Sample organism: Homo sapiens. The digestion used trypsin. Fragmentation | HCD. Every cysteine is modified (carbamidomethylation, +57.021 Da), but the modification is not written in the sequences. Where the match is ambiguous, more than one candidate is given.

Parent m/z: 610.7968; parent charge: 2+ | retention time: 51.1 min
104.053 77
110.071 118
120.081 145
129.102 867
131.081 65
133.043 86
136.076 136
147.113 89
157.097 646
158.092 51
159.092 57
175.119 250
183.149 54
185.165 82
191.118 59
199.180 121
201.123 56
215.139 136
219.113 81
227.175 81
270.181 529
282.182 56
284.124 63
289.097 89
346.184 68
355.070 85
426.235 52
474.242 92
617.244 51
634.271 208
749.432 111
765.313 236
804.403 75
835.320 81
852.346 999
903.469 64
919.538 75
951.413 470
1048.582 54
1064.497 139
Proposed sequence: [Carbamyl]-LLVSMCQGNR
Confidence in the match: 99%
Modifications: carbamylation on the N-terminus
Molecular formula: C48H85N17O16S2
Matched intensity: 72%
Order not shown by the fragments: G8-N9
Interpreted peaks:
  852.346 y7
  129.102 a1
  157.097 b1
  270.181 b2
  951.413 y8
  175.119 y1
  765.313 y6
  634.271 y5
  1064.497 y9
  474.242 y4
  289.097 internal CQ
  133.043 imm. C(cam)
  835.320 y7-NH3
  104.053 imm. M
  346.184 y3
  158.092 y1-NH3
  617.244 y5-NH3